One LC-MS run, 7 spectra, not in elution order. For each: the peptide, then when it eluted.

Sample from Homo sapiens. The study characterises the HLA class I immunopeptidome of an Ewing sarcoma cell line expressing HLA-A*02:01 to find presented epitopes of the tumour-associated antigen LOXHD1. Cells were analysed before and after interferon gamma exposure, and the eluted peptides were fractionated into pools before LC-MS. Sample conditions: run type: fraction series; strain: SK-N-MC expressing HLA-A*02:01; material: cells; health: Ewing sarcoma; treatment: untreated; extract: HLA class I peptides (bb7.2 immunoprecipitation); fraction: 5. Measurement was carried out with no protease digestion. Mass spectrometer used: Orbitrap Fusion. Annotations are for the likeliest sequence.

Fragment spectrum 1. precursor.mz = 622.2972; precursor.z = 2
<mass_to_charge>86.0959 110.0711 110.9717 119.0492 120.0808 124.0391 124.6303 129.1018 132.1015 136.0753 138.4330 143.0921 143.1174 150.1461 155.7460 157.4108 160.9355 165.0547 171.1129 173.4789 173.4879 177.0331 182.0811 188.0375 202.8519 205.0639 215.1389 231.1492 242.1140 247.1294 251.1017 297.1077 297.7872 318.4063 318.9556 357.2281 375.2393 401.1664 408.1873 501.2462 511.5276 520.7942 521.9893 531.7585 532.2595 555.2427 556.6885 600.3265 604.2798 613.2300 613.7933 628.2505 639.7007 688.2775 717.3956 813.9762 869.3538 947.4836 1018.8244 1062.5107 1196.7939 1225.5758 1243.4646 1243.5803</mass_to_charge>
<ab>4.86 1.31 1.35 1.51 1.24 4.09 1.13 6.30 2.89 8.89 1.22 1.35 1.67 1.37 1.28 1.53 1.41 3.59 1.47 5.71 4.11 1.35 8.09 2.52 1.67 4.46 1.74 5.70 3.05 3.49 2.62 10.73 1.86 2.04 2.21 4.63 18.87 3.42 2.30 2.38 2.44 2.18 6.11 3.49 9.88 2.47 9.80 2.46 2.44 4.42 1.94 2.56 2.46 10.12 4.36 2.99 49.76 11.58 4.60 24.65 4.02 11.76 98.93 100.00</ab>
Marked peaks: [(182.08, "y1"), (297.11, "y2"), (628.25, "y5"), (869.35, "y8"), (375.24, "b3"), (717.40, "b7"), (947.48, "b9"), (1062.51, "b10"), (531.76, "b10²⁺"), (357.23, "b3-H2O"), (1243.58, "parent"), (242.11, "internal-PGS"), (120.08, "F immonium"), (136.08, "Y immonium")]
Proposed sequence: KVFPGSTTEDY
Estimated probability: 0.99
tR = 46.8 min

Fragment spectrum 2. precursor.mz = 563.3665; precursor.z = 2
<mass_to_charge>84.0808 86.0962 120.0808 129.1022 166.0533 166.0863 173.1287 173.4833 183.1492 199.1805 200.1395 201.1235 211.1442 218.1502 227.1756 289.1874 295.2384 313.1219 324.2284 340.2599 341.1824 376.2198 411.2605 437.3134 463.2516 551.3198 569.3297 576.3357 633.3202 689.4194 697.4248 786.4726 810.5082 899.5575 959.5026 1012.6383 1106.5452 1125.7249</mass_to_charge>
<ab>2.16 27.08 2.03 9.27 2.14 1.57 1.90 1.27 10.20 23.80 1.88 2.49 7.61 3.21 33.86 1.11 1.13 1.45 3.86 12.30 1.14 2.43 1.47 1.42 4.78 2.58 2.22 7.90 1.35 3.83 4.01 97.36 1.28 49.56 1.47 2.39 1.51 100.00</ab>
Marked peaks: [(218.15, "y2"), (289.19, "y3"), (376.22, "y4"), (463.25, "y5"), (576.34, "y6"), (689.42, "y7"), (786.47, "y8"), (899.56, "y9"), (1012.64, "y10"), (227.18, "b2"), (340.26, "b3"), (437.31, "b4"), (200.14, "y2-H2O"), (201.12, "y2-NH3"), (199.18, "a2"), (1125.72, "parent"), (183.15, "internal-LP-CO"), (211.14, "internal-LP"), (324.23, "internal-LLP"), (411.26, "internal-PILS"), (569.33, "internal-PILSSA"), (84.08, "K-NH3 immonium"), (86.10, "L/I immonium")]
Proposed sequence: LLLPILSSAKA
Estimated probability: 0.99
tR = 84.6 min

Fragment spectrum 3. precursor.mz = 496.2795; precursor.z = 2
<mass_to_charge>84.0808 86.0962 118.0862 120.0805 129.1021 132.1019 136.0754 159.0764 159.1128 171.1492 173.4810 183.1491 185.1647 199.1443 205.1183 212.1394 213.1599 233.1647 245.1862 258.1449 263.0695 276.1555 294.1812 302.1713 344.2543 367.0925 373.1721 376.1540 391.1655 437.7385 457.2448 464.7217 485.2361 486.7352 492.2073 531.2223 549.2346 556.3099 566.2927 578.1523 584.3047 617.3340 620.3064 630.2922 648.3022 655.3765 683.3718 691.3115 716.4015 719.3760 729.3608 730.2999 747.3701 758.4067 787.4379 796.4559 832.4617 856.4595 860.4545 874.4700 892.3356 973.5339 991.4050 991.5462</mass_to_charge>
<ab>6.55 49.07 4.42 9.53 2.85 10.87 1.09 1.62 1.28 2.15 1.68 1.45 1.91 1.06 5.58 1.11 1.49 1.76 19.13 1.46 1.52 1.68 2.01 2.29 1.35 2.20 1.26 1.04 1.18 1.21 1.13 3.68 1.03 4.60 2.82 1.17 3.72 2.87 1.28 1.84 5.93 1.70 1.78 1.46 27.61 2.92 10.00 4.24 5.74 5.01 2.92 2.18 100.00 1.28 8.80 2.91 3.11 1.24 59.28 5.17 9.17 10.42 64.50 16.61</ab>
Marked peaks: [(132.10, "y1"), (245.19, "y2"), (344.25, "y3"), (391.17, "b3"), (492.21, "b4"), (549.23, "b5"), (648.30, "b6"), (747.37, "b7"), (860.45, "b8"), (212.14, "b2-CH4SO"), (485.24, "b5-CH4SO"), (531.22, "b5-H2O"), (584.30, "b6-CH4SO"), (630.29, "b6-H2O"), (683.37, "b7-CH4SO"), (729.36, "b7-H2O"), (796.46, "b8-CH4SO"), (620.31, "a6"), (719.38, "a7"), (832.46, "a8"), (991.55, "parent"), (159.08, "internal-TG"), (171.15, "internal-VV-CO"), (185.16, "internal-VL-CO"), (199.14, "internal-VV"), (213.16, "internal-VL"), (258.14, "internal-TGV"), (263.07, "internal-M[+15.9949]D"), (373.17, "internal-DTGV"), (84.08, "K-NH3 immonium"), (86.10, "L/I immonium")]
Proposed sequence: KM[+15.9949]DTGVVLL
Estimated probability: 0.99
tR = 59.6 min

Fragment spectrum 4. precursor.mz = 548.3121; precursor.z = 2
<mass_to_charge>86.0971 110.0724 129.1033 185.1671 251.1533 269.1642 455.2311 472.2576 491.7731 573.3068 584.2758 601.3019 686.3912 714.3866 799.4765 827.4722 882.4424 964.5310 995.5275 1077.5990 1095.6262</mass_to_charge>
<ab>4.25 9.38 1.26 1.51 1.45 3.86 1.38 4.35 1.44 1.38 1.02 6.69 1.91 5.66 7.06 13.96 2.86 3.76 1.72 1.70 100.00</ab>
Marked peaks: [(269.16, "y2"), (472.26, "b4"), (601.30, "b5"), (714.39, "b6"), (827.47, "b7"), (964.53, "b8"), (251.15, "y2-H2O"), (455.23, "b4-NH3"), (584.28, "b5-NH3"), (573.31, "a5"), (686.39, "a6"), (799.48, "a7"), (1095.63, "parent"), (86.10, "L/I immonium"), (110.07, "H immonium")]
Proposed sequence: RVTDEILHL
Estimated probability: 0.99
tR = 63.8 min

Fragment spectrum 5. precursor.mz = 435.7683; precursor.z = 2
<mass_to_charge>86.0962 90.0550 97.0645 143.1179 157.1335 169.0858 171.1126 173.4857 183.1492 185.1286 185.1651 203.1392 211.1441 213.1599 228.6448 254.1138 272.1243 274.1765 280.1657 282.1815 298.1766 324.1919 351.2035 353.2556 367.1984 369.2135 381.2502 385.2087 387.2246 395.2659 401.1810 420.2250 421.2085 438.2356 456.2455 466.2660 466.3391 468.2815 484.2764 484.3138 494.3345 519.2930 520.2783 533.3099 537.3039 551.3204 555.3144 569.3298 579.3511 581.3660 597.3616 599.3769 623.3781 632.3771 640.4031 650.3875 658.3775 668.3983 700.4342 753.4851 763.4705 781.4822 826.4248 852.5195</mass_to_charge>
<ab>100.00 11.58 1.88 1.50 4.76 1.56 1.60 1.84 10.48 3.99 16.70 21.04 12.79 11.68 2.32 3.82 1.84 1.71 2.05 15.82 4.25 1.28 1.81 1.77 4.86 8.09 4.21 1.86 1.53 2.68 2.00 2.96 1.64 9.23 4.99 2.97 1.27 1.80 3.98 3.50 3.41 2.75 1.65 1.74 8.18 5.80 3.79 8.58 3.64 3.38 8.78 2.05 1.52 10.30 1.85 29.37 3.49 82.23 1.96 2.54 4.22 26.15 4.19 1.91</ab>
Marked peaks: [(90.06, "y1"), (203.14, "y2"), (274.18, "y3"), (484.31, "y5"), (658.38, "y7"), (213.16, "b2"), (387.22, "b4"), (484.28, "b5"), (597.36, "b6"), (668.40, "b7"), (781.48, "b8"), (185.13, "y2-H2O"), (282.18, "b3-H2O"), (369.21, "b4-H2O"), (466.27, "b5-H2O"), (579.35, "b6-H2O"), (650.39, "b7-H2O"), (763.47, "b8-H2O"), (185.17, "a2"), (640.40, "a7"), (753.49, "a8"), (183.15, "internal-PL-CO"), (211.14, "internal-PL"), (254.11, "internal-SSP-H2O"), (272.12, "internal-SSP"), (280.17, "internal-SPL-H2O"), (298.18, "internal-SPL"), (385.21, "internal-LSSP"), (395.27, "internal-PLAL"), (86.10, "L/I immonium")]
Proposed sequence: VLSSPLALA
Estimated probability: 0.99
tR = 83.7 min

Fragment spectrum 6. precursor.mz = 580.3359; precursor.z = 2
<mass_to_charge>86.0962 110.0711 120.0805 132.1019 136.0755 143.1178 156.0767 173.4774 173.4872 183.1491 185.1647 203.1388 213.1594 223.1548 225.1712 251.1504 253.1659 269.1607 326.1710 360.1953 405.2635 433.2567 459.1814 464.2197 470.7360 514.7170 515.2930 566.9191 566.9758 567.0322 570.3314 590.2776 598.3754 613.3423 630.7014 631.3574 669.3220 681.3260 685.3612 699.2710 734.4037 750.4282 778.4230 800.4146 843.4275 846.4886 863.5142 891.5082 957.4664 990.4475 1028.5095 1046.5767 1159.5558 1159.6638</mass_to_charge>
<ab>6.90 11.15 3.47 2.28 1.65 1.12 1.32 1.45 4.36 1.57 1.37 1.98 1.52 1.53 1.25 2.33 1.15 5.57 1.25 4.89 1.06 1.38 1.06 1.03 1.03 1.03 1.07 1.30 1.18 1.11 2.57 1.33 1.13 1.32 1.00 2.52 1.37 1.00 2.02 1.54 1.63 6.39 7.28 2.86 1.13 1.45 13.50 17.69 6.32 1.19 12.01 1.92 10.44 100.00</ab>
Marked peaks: [(132.10, "y1"), (269.16, "y2"), (433.26, "b3"), (631.36, "b5"), (778.42, "b6"), (891.51, "b7"), (251.15, "y2-H2O"), (253.17, "b2-NH3"), (613.34, "b5-H2O"), (405.26, "a3"), (750.43, "a6"), (863.51, "a7"), (1159.66, "parent"), (86.10, "L/I immonium"), (110.07, "H immonium"), (120.08, "F immonium"), (136.08, "Y immonium")]
Proposed sequence: RIYPTFLHL
Estimated probability: 0.99
tR = 76.1 min

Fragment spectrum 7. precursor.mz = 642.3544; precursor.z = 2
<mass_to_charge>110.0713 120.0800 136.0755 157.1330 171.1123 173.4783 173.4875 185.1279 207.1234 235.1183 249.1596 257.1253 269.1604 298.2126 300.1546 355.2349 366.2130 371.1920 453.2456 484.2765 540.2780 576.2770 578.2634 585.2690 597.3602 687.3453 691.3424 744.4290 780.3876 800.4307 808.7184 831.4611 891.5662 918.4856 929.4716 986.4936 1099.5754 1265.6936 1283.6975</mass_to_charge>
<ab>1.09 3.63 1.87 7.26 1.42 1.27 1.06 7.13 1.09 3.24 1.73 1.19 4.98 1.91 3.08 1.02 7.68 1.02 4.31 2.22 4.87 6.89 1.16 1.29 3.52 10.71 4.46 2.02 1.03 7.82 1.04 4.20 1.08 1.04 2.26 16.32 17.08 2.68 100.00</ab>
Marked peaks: [(269.16, "y2"), (366.21, "y3"), (453.25, "y4"), (540.28, "y5"), (687.35, "y6"), (800.43, "y7"), (929.47, "y8"), (986.49, "y9"), (1099.58, "y10"), (185.13, "b2"), (298.21, "b3"), (355.23, "b4"), (484.28, "b5"), (597.36, "b6"), (744.43, "b7"), (831.46, "b8"), (918.49, "b9"), (157.13, "a2"), (1283.70, "parent"), (171.11, "internal-LG"), (207.12, "internal-PH-CO"), (235.12, "internal-PH"), (300.15, "internal-LGE"), (110.07, "H immonium"), (120.08, "F immonium")]
Proposed sequence: ALLGELFSSPHL
Estimated probability: 0.99
tR = 96.7 min